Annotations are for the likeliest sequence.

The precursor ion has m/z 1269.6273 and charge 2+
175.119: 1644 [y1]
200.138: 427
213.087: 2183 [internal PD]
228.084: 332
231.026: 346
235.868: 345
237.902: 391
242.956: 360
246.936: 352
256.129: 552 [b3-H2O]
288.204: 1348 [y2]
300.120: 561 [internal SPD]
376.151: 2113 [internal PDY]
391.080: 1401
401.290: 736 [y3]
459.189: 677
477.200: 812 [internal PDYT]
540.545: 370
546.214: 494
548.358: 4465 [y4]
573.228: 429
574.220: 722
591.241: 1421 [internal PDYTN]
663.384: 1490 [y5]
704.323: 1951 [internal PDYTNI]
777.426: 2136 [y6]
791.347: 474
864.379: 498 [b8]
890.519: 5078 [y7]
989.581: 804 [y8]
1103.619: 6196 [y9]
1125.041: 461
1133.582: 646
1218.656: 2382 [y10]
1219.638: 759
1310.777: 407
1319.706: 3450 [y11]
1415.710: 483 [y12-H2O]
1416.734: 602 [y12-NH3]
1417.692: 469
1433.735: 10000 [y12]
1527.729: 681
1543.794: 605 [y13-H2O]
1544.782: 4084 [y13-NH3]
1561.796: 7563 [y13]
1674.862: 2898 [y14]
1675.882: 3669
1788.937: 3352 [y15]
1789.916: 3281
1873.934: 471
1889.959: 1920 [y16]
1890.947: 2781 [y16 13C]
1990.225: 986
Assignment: VSSPDYTNIQNTDNVLNDFLLR
Reliability: 0.99
Elemental formula: C110H172N30O39
Monoisotopic mass: 2537.2398 Da
Precursor error: +0.1 ppm
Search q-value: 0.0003
Neutral mass: 2537.240 Da
Order not fixed by the main ion series: V1-Y6

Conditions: The study's record names Spodoptera frugiperda and Trichoplusia ni. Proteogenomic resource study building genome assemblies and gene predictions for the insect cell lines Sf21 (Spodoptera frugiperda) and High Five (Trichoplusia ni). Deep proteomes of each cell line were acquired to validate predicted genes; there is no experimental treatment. Conditions of this sample: strain: High Five; material: cells; extract: tryptic peptides, high pH reversed-phase prefractionated; method: MaxQuant Andromeda peak list, HCD FTMS. Enzyme used for proteolysis: trypsin. Peaks come from MaxQuant's processed lists, in which most multiply charged fragments are given as 1+.